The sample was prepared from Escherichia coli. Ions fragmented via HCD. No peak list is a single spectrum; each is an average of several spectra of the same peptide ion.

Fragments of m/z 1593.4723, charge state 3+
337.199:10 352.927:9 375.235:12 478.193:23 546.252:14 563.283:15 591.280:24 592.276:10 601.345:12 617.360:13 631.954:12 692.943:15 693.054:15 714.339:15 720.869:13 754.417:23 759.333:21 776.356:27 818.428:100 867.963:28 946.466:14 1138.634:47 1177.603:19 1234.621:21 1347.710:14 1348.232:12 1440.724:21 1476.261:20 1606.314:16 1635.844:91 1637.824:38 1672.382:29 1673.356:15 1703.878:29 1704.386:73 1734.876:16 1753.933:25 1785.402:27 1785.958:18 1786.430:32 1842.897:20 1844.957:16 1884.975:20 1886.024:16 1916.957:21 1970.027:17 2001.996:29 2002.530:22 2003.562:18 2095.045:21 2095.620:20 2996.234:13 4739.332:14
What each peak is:
375.235 → y3
478.193 → b4
563.283 → a5
591.280 → b5
592.276 → b5 isotope
617.360 → y5
754.417 → y6
759.333 → b7-NH3
776.356 → b7
818.428 → y14++
867.963 → y15++
946.466 → b9
1138.634 → y9
1234.621 → y21++
1347.710 → y23++
1348.232 → y23++ isotope
1440.724 → y25++
1476.261 → y26++
1606.314 → y28++
1635.844 → y14
1672.382 → y30-CH4SO++
1704.386 → y30++
1734.876 → y15
1753.933 → y31-CH4SO++
1785.958 → y31++
1786.430 → y31++ isotope
1884.975 → y33-CH4SO++
1916.957 → y33++
1970.027 → y35-CH4SO++
2001.996 → y35++
2002.530 → y35++ isotope
Likeliest peptide: YAENINAGLFDYPVLM[Oxidation]AADILLYQTN[Deamidated]LVPVGEDQKQHLELSR (more likely than not) / YAENINAGLFDYPVLM[Oxidation]AADILLYQ[Deamidated]TNLVPVGEDQKQHLELSR (less likely)
Source protein: Tryptophan--tRNA ligase (trpS, P00954)
Residues: 117-158
Organism: Escherichia coli